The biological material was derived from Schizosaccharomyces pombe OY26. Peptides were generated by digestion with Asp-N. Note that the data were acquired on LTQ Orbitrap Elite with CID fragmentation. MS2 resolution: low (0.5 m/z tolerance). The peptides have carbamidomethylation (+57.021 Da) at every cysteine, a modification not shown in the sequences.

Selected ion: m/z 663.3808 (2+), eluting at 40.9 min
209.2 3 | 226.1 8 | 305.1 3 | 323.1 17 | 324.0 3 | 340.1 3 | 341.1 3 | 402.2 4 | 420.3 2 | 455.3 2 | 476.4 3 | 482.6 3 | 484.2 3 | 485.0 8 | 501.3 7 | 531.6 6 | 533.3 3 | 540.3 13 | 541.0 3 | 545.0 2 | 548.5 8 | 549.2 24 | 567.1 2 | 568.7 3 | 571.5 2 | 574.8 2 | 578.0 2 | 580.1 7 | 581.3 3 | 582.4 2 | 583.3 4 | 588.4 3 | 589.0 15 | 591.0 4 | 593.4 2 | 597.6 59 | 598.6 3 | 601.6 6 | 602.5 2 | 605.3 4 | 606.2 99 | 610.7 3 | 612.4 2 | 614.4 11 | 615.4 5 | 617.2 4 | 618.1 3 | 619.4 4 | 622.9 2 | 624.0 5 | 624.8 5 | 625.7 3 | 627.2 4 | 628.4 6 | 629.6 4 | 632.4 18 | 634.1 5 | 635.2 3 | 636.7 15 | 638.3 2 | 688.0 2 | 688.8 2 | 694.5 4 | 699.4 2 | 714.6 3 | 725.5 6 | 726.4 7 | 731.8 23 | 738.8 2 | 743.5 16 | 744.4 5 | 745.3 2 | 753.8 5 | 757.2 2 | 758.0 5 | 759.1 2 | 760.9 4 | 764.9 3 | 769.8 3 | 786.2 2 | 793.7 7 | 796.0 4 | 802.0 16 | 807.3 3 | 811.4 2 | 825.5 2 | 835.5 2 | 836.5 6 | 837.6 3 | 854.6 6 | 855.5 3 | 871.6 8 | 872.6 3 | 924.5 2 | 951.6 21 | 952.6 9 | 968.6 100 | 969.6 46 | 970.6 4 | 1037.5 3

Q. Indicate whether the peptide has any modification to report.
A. Nope.

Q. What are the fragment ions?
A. 402.2 (y3 +LRN); 501.3 (y4 +V); 614.4 (y5 +I); 743.5 (y6 +E); 871.6 (y7 +K); 968.6 (y8 +P); 549.2 (y9²⁺ +K); 606.2 (y10²⁺ +N); 455.3 (b4); 583.3 (b5 +K); 825.5 (b7 +EI); 924.5 (b8 +V); 597.6 (b10²⁺ +LR); 854.6 (y7-NH3); 951.6 (y8-NH3); 340.1 (b3-H2O); 615.4 (y5+i); 744.4 (y6+i); 855.5 (y7-NH3+i); 872.6 (y7+i); 952.6 (y8-NH3+i); 969.6 (y8+i)

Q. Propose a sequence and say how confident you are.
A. DNKPKEIVLRN
Estimated probability: 99%
Other contenders: none in contention

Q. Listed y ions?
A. y3, y4, y5, y6, y7, y8, y9 and y10.

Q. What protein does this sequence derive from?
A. Endoplasmic reticulum transmembrane helix translocase (cta4, O14072), residues 1201 to 1211.

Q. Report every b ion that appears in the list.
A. b4, b5, b7, b8 and b10.

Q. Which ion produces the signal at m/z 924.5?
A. m/z 924.5 represents b8, namely the first 8 residues (DNKPKEIV), charge 1+.